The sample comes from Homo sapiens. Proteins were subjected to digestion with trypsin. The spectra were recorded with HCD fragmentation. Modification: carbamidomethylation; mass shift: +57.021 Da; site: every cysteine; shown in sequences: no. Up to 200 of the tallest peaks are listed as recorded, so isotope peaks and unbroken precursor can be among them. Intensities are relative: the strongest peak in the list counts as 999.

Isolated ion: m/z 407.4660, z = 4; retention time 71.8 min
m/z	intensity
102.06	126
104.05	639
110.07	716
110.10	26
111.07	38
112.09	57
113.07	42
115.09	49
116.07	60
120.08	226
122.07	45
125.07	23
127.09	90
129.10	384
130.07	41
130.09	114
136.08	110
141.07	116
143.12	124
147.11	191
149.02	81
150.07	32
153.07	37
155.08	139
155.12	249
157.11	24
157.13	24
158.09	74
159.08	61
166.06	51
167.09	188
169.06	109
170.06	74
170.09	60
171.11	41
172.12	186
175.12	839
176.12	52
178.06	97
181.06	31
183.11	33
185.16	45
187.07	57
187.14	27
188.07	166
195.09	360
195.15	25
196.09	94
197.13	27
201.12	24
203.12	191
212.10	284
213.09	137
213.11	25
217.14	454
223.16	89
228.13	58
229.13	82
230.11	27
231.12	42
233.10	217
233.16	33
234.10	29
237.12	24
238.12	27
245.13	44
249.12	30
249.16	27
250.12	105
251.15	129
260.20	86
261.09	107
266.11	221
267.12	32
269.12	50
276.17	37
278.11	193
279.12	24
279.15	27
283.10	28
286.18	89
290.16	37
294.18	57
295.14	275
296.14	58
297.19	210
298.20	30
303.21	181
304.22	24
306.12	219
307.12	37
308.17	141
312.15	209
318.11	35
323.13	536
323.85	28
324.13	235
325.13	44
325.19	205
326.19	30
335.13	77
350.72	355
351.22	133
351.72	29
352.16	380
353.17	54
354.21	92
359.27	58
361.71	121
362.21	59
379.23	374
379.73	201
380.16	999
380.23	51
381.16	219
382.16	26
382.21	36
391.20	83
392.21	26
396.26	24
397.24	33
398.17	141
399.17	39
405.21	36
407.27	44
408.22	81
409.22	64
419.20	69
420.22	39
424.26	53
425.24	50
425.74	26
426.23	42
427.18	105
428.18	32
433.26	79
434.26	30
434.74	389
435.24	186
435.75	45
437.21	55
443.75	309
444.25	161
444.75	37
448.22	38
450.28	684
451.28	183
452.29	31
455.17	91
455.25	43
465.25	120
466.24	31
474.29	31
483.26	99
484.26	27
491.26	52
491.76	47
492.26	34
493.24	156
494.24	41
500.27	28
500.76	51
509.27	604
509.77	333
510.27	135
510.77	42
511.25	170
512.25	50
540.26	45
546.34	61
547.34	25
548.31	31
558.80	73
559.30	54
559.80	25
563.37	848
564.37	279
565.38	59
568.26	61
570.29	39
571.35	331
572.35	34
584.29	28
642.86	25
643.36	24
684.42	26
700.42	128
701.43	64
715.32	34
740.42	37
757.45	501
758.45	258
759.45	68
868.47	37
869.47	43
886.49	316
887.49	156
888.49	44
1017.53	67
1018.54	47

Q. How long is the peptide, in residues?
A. 15 residues.

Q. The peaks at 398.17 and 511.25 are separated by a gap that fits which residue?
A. The peaks are 113.08 apart, matching leucine or isoleucine (L/I) with residue mass 113.08.

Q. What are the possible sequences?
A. EGPGGLVMEGHLFKR, very strong

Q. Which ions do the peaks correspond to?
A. 175.12 y_1, 303.21 y_2, 450.28 y_3, 563.37 y_4, 700.42 y_5, 350.72 y_5(2+), 757.45 y_6, 379.23 y_6(2+), 886.49 y_7, 443.75 y_7(2+), 1017.53 y_8, 509.27 y_8(2+), 558.80 y_9(2+), 187.07 b_2, 398.17 b_5, 511.25 b_6, 157.11 y_1-H2O, 158.09 y_1-NH3, 286.18 y_2-NH3, 433.26 y_3-NH3, 546.34 y_4-NH3, 740.42 y_6-NH3, 868.47 y_7-H2O, 869.47 y_7-NH3, 434.74 y_7-H2O(2+), 500.27 y_8-H2O(2+), 500.76 y_8-NH3(2+), 169.06 b_2-H2O, 266.11 b_3-H2O, 323.13 b_4-H2O, 380.16 b_5-H2O, 493.24 b_6-H2O, 102.06 a_1, 159.08 a_2, 483.26 a_6, 127.09 internal GP-CO, 143.12 internal GL-CO, 155.08 internal GP, 167.09 internal GH-CO, 171.11 internal GL, 195.09 internal GH, 203.12 internal VM-CO, 212.10 internal GPG, 223.16 internal HL-CO, 228.13 internal GGL, 231.12 internal VM, 233.10 internal ME-CO, 251.15 internal HL, 261.09 internal ME, 269.12 internal GPGG, 276.17 internal FK, 306.12 internal EGH-H2O, 308.17 internal GHL, 318.11 internal MEG, 324.13 internal EGH, 325.19 internal PGGL, 424.26 internal PGGLV, 437.21 internal EGHL, 455.17 internal MEGH, 104.05 immonium M, 110.07 immonium H, 112.09 immonium R-NH3, 120.08 immonium F, 111.07 immonium H+i, 176.12 y_1+i, 196.09 internal GH+i, 213.11 internal GPG+i, 234.10 internal ME-CO+i, 267.12 b_3-H2O+i, 304.22 y_2+i, 307.12 internal EGH-H2O+i, 326.19 internal PGGL+i, 351.22 y_5(2+)+i, 351.72 y_5(2+)+2i, 379.73 y_6(2+)+i, 380.23 y_6(2+)+2i, 381.16 b_5-H2O+i, 382.16 b_5-H2O+2i, 399.17 b_5+i, 434.26 y_3-NH3+i, 435.24 y_7-H2O(2+)+i, 435.75 y_7-H2O(2+)+2i, 444.25 y_7(2+)+i, 444.75 y_7(2+)+2i, 451.28 y_3+i, 452.29 y_3+2i, 484.26 a_6+i, 494.24 b_6-H2O+i, 509.77 y_8(2+)+i, 510.27 y_8(2+)+2i, 510.77 y_8(2+)+3i, 512.25 b_6+i, 547.34 y_4-NH3+i, 559.30 y_9(2+)+i, 559.80 y_9(2+)+2i, 564.37 y_4+i, 565.38 y_4+2i, 701.43 y_5+i, 758.45 y_6+i, 759.45 y_6+2i, 887.49 y_7+i, 888.49 y_7+2i, 1018.54 y_8+i

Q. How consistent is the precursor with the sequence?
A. The calculated m/z equals 407.4660; accordingly, the error equals +0.1 ppm.

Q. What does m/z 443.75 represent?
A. Assignment for m/z 443.75: y_7(2+), i.e. the last 7 residues (EGHLFKR), charge 2+.

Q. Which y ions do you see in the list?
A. y1, y2, y3, y4, y5, y6, y7, y8 and y9.

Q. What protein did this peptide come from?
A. Arf-GAP with coiled-coil, ANK repeat and PH domain-containing protein 1 (ACAP1, Q15027), residues 261 to 275.